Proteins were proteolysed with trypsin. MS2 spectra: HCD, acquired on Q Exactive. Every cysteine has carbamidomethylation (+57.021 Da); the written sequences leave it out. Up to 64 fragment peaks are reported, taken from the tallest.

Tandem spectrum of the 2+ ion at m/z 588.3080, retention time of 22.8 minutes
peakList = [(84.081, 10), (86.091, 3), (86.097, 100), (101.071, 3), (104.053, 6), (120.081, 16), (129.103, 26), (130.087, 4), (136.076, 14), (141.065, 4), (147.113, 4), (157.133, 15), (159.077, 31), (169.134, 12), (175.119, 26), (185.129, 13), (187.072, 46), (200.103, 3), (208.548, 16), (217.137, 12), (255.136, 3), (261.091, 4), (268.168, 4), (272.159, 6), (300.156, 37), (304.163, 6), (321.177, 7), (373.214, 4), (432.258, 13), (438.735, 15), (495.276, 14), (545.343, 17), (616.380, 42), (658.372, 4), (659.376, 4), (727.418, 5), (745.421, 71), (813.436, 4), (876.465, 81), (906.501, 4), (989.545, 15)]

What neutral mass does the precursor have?
In daltons, 1174.601, from (m/z − 1.00728) × 2.

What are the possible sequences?
DALMEALKER
Certainty: 99%

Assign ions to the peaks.
175.119 = y1 | 304.163 = y2 | 432.258 = y3 | 545.343 = y4 | 616.380 = y5 | 745.421 = y6 | 373.214 = y6(2+) | 876.465 = y7 | 438.735 = y7(2+) | 989.545 = y8 | 495.276 = y8(2+) | 187.072 = b2 | 300.156 = b3 | 727.418 = y6-18 | 159.077 = a2 | 272.159 = a3 | 157.133 = AL-28 internal | 185.129 = AL internal | 261.091 = ME internal | 84.081 = imm. K-17 | 86.097 = imm. L/I | 104.053 = imm. M